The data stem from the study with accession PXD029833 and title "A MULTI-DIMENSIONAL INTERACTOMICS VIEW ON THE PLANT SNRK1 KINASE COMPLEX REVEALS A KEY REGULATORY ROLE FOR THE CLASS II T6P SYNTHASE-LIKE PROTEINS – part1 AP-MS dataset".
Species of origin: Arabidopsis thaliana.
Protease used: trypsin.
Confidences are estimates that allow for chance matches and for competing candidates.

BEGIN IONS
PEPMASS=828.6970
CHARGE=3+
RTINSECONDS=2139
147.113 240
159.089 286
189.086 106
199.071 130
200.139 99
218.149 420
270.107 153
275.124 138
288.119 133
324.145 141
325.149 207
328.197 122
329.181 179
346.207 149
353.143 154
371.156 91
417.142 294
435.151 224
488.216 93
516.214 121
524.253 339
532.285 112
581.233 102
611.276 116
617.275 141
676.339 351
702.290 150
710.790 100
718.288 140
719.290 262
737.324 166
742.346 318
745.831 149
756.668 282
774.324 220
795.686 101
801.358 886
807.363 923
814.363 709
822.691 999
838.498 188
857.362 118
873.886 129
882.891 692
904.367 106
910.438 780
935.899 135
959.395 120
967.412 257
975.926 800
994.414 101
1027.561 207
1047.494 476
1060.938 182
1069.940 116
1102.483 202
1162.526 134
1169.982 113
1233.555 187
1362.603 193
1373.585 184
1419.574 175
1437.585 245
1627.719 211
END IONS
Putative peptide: ESAM[+15.9949]VWHHQEADHSFGSWQAK (99%)
Modifications: oxidation on M4
Precursor mass error: -0.9 ppm
Bond coverage: 17 of 20
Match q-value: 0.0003
Precursor neutral mass: 2483.069 Da
Fragment annotation:
147.11  y1+
218.15  y2+
346.21  y3+
532.29  y4+
676.34  y6+
910.44  y8+
1047.49  y9+
524.25  y9++
1162.53  y10+
1233.56  y11+
617.28  y11++
1362.60  y12+
745.83  y13++
1627.72  y14+
814.36  y14++
882.89  y15++
975.93  y16++
756.67  y19+++
288.12  b3+
435.15  b4+
857.36  b7+
994.41  b8+
1437.59  b12+
719.29  b12++
1069.94  b18++
200.14  y2-H2O+
328.20  y3-H2O+
329.18  y3-NH3+
737.32  y13-NH3++
873.89  y15-H2O++
967.41  y16-NH3++
199.07  b2-H2O+
270.11  b3-H2O+
371.16  b4-CH4SO+
417.14  b4-H2O+
516.21  b5-H2O+
702.29  b6-H2O+
1373.59  b12-CH4SO+
1419.57  b12-H2O+
710.79  b12-NH3++
1060.94  b18-H2O++
189.09  a2+
807.36  prec-CH4SO+++
822.69  prec-H2O+++
275.12  internal-HH
324.15  internal-WH
159.09  W immonium